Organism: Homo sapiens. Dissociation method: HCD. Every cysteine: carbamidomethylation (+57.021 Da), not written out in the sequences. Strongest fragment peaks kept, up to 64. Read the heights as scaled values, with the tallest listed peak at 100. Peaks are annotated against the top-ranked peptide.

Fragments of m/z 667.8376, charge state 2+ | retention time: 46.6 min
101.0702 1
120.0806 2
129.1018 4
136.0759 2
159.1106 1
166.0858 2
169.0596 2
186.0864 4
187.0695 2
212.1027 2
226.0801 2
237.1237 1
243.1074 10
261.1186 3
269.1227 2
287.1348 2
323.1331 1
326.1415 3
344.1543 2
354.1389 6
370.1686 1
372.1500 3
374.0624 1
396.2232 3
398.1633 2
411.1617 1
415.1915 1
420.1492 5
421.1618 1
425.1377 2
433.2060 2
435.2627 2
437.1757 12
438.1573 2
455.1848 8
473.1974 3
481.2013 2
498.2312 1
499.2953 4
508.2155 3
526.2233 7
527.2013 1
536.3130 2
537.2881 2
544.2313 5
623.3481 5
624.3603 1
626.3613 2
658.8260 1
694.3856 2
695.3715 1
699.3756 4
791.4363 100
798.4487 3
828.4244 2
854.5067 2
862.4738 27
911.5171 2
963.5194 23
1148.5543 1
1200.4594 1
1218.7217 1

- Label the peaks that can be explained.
  101.0702 imm Q, 120.0806 imm F, 166.0858 y1, 169.0596 b2-H2O, 186.0864 internal GQ, 187.0695 b2, 226.0801 b3-H2O, 243.1074 internal GGQ, 269.1227 internal GQT-H2O, 287.1348 internal GQT, 344.1543 a4, 354.1389 b4-H2O, 372.1500 b4, 396.2232 y7^2+, 455.1848 b5-H2O, 473.1974 b5, 526.2233 b6-H2O, 527.2013 b6-NH3, 536.3130 y4, 537.2881 y10-H2O^2+, 544.2313 b6, 623.3481 y5, 626.3613 internal PASTRL, 658.8260 parent-H2O^2+, 694.3856 y6, 791.4363 y7, 862.4738 y8, 963.5194 y9

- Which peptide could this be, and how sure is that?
  EGGQTAPASTRLF (0.99)

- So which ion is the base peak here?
  What appears at m/z 791.4363 is y7, namely the last 7 residues (PASTRLF), charge 1+.